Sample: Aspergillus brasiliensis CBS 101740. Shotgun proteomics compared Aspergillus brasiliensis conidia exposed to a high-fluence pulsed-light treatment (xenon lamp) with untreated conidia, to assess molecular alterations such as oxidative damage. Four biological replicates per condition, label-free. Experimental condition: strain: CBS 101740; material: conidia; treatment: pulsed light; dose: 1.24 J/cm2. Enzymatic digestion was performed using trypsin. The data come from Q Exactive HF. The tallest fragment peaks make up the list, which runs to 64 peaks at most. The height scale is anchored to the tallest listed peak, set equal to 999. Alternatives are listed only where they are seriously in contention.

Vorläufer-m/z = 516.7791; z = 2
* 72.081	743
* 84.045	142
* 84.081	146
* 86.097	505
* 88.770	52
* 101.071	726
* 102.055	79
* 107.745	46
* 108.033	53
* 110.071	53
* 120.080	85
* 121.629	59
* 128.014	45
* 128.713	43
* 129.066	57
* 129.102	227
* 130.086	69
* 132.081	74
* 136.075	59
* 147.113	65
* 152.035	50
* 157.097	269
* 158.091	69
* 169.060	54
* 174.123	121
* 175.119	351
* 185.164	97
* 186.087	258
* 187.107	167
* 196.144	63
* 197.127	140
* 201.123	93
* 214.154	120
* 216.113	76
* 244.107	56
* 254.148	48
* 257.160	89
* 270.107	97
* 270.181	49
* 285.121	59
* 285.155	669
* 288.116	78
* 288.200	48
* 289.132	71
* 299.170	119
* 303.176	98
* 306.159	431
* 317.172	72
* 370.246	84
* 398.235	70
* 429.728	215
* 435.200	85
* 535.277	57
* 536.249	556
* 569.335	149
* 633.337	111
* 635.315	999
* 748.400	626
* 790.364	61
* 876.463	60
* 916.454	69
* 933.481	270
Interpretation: VGQIVTEMR 0.99
Mods: none
Formula: C43H77N13O14S
Calculated monoisotopic mass: 1031.5434 Da
Bonds covered: 8 of 8
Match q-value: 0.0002
Species: Aspergillus brasiliensis
Observed mass: 1031.544 Da
Stretches of unproven order: none
Matched peaks: 72.081 -> Imm-V, 84.045 -> Imm-E-H2O, 86.097 -> Imm-L/I, 101.071 -> Imm-Q, 102.055 -> Imm-E, 129.102 -> a2, 157.097 -> b2, 158.091 -> y1-NH3, 175.119 -> y1, 186.087 -> internal GQ, 201.123 -> internal VT, 257.160 -> a3, 285.155 -> b3, 289.132 -> y2-NH3, 299.170 -> internal GQI, 306.159 -> y2, 370.246 -> a4, 398.235 -> b4, 429.728 -> y7-H2O++, 435.200 -> y3, 536.249 -> y4, 635.315 -> y5, 748.400 -> y6, 876.463 -> y7, 916.454 -> y8-NH3, 933.481 -> y8